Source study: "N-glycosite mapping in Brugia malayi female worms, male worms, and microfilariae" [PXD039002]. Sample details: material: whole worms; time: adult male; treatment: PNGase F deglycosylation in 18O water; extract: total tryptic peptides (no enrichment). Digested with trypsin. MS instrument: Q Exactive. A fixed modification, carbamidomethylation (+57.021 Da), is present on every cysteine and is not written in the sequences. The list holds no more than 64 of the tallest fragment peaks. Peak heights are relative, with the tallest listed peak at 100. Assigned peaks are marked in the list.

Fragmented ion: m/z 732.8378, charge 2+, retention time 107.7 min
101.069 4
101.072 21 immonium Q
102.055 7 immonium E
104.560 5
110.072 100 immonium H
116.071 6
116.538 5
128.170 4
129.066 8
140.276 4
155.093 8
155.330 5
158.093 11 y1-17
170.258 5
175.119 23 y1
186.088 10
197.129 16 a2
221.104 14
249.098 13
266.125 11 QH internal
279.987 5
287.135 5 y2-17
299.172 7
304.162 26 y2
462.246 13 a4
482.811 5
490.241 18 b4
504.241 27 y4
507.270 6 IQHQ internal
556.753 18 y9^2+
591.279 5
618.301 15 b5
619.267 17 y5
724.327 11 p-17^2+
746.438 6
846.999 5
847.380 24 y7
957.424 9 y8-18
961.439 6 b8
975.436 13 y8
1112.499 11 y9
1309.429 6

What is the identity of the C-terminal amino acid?
That is arginine (R).

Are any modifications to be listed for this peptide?
Yes, modified as follows: cyclisation to pyroglutamate on the N-terminus.

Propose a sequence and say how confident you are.
(pyro)-QIQHQLDDAEER
Est. probability: 99%